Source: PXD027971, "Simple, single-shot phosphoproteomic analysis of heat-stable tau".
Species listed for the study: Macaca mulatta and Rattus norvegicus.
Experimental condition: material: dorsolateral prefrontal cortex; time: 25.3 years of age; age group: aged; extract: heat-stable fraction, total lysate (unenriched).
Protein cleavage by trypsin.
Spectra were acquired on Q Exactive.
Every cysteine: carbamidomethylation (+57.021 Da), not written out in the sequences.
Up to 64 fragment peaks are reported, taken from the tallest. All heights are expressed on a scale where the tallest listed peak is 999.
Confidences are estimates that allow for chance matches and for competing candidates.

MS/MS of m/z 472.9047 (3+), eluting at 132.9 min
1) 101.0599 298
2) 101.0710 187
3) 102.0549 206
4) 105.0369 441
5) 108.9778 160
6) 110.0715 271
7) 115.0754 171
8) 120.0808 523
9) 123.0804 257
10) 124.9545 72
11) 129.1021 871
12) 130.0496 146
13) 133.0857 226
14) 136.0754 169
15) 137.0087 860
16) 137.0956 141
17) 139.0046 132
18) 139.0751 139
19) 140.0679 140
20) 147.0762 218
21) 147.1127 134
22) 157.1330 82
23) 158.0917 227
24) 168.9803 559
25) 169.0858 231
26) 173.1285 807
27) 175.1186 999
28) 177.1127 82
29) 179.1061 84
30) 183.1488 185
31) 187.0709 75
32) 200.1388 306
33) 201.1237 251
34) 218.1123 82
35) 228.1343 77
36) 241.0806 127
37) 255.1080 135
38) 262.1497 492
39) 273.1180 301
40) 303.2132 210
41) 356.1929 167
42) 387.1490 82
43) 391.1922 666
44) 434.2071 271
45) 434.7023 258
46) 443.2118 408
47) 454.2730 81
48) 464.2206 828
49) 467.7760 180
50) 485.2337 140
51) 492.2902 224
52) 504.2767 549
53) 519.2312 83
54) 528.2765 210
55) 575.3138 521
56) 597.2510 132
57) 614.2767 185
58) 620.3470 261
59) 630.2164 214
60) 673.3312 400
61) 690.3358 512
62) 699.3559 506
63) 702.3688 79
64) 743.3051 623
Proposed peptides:
1. NLQEEIDALESR (0.99)
Mods: none | Formula: C58H97N17O24 | Error: +2.1 ppm | Cleavages seen: 10 of 11 | Protein: Prefoldin subunit 4 (PFDN4, A0A1D5RGY0) | Position in protein: 93-104 | Species: Macaca mulatta | Observed mass: 1415.692 Da
Fragment annotation:
m/z 101.0710: imm. Q
m/z 102.0549: imm. E
m/z 158.0917: y1-NH3
m/z 175.1186: y1
m/z 200.1388: a2
m/z 228.1343: b2
m/z 262.1497: y2
m/z 356.1929: b3
m/z 387.1490: QEE internal
m/z 391.1922: y3
m/z 485.2337: b4
m/z 504.2767: y4
m/z 575.3138: y5
m/z 597.2510: b5-NH3
m/z 614.2767: b5
m/z 690.3358: y6